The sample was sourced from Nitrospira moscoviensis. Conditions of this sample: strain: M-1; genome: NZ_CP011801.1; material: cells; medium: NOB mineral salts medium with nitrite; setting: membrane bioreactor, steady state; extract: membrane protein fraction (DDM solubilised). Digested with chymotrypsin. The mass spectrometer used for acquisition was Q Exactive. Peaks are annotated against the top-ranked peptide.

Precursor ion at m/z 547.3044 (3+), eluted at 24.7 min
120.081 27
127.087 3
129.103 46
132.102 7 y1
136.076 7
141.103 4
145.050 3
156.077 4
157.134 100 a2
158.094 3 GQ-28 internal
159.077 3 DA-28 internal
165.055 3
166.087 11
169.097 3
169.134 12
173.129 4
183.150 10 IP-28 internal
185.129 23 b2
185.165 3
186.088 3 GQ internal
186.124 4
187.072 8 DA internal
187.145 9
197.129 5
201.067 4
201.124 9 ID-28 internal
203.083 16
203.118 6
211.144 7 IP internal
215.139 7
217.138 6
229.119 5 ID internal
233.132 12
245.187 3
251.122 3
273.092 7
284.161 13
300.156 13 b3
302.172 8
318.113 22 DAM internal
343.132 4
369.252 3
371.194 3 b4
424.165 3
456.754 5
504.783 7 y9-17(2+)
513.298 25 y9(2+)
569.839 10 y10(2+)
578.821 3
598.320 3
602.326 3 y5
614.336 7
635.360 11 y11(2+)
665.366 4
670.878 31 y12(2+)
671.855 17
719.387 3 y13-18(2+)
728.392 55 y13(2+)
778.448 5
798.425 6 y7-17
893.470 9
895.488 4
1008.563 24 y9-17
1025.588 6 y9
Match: AIDAMIPIGRGQREL
Assignment confidence: very strong, 99%
Other contenders: none found
Modified residues: none; Chemical formula: C70H122N22O21S; Monoisotopic mass: 1638.8876 Da; Mass error: +2.3 ppm; Intensity explained: 57%; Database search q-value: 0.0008; Cleavage: one end was not made by the enzyme